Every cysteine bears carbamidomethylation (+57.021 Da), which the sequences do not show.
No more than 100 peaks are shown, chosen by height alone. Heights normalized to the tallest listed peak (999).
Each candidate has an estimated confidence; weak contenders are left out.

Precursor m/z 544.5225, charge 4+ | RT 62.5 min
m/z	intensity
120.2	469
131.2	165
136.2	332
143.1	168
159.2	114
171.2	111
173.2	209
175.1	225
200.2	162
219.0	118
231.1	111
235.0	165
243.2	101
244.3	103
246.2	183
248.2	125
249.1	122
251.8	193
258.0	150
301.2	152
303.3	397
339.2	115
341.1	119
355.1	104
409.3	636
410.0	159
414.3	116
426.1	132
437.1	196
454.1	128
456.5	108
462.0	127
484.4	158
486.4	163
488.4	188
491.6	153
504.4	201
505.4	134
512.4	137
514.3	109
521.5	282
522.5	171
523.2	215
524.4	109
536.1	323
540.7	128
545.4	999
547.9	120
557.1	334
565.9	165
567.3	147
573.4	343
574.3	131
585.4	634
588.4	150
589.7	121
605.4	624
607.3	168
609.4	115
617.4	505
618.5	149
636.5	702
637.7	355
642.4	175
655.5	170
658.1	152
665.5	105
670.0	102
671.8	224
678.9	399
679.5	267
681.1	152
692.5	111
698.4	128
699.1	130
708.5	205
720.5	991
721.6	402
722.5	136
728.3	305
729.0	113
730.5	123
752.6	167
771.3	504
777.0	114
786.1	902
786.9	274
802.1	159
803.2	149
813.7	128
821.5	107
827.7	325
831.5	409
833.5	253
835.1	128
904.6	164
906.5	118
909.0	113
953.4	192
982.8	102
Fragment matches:
- y(1), 175.1
- y(2), 246.2
- y(3), 409.3
- y(5), 605.4
- y(5) 2+, 303.3
- y(6), 720.5
- y(7), 833.5
- y(8), 904.6
- y(12) 2+, 678.9
- y(14) 2+, 802.1
- b(3), 243.2
- b(5) 2+, 251.8
- b(6), 573.4
- b(12) 2+, 636.5
- b(13) 2+, 671.8
- b(15) 2+, 786.1
- b(16) 3+, 557.1
- y(5)-NH3, 588.4
- a(7), 692.5
- b(14) 2+ or y(13) 2+, 728.3
- F immonium, 120.2
- Y immonium, 136.2
- b(6) 13C, 574.3
- y(6) 13C, 721.6
Best candidate: KGGVCAFVDAEHALDPVYAR [99%]
Mods: only the fixed ones
Molecular formula: C96H147N27O29S
Calculated mass: 2174.0579 Da
Share of listed intensity explained: 38%
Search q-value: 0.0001
Protein match: Protein RecA (recA, A0A1S1P431)
Position in protein: 102-121
Precursor neutral mass: 2174.061 Da
Order not fixed by the main ion series: K1-G3, V4-C5, F7-V8, D9-H12

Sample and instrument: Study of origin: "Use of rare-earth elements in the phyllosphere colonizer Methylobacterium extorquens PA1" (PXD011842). organism=Methylorubrum extorquens PA1. Proteolysis was carried out with trypsin. Data were collected with HCD fragmentation on Orbitrap Fusion. Fragments were measured at unit resolution, so match them within 0.5 m/z.